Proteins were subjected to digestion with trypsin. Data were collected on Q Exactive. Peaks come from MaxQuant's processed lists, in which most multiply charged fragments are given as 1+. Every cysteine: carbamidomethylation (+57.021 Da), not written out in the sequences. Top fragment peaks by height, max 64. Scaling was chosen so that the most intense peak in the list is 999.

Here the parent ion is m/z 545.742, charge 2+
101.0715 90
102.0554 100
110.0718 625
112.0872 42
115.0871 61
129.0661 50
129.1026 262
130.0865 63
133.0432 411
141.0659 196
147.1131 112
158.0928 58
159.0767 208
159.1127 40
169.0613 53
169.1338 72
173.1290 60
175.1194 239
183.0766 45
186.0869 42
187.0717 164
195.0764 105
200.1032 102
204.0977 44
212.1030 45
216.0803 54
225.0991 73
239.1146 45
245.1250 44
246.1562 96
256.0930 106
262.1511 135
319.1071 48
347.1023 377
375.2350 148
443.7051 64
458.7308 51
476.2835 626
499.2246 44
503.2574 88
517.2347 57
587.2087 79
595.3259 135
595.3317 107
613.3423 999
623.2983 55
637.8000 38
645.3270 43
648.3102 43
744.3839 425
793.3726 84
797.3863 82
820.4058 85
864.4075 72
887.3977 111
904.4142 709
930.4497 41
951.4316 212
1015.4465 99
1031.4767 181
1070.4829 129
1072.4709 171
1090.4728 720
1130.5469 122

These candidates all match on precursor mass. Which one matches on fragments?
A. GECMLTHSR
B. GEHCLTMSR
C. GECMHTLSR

GECMHTLSR, candidate C.

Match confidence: secure, 99%
Explained peaks: 175.12 y1, 262.15 y2, 375.24 y3, 476.28 y4, 613.34 y5, 744.38 y6, 904.41 y7, 517.23 y8^2+, 187.07 b2, 347.10 b3, 158.09 y1-NH3, 245.13 y2-NH3, 595.33 y5-H2O, 443.71 y7-H2O^2+, 1015.45 y8-H2O, 169.06 b2-H2O, 159.08 a2, 319.11 a3, 1090.47 precursor, 239.11 int HT, 102.06 imm E, 110.07 imm H, 112.09 imm R-NH3, 133.04 imm C(cam)